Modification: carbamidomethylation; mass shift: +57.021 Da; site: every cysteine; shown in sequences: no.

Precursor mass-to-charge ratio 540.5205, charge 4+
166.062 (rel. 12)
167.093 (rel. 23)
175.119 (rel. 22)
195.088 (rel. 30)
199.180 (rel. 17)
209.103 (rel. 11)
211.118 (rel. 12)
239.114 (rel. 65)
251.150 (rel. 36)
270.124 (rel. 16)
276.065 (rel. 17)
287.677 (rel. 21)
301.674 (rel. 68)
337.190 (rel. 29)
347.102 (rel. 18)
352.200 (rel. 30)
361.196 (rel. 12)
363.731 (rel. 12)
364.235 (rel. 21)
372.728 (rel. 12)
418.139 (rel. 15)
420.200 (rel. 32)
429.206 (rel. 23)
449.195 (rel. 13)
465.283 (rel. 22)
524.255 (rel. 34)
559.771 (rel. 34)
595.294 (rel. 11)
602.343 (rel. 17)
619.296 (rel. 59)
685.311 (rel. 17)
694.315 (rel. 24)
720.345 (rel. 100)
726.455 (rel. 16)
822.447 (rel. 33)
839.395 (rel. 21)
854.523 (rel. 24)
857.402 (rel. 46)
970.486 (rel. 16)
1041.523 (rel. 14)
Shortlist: {"THLLHAVCDAALHTGLNCR": "99%"}
Modifications: only the fixed ones; Chemical formula: C90H147N31O27S2; Theoretical neutral mass: 2158.0524 Da; Error: +0.2 ppm; Share of listed intensity explained: 78%; Organism: Cupriavidus metallidurans; Neutral mass: 2158.053 Da; Order not fixed by the main ion series: T1-H2, C8-D9, G15-L16, N17-C18
Peaks accounted for:
mz,ion
175.12,y1
209.10,int HA
211.12,a2
239.11,b2
251.15,int HL
276.07,int CD
301.67,b5^2
337.19,b6^2
347.10,int CDA
352.20,b3
364.24,int HLL
418.14,int CDAA
420.20,y7-H2O^2
429.21,y7^2
449.20,y3
465.28,b4
524.26,b9^2
559.77,b10^2
595.29,b11^2
602.34,b5
619.30,y5
685.31,y12-H2O^2
694.32,y12^2
720.35,y6
839.40,y7-H2O
857.40,y7
970.49,y8
1041.52,y9

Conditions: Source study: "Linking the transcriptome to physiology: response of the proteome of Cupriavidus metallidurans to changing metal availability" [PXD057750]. The sample was obtained from Cupriavidus metallidurans CH34. The sample: medium: Tris-buffered mineral salt medium with sodium gluconate. Enzymatic digestion was performed using trypsin. The mass spectrometer used was Orbitrap Exploris 480, with HCD as the fragmentation method.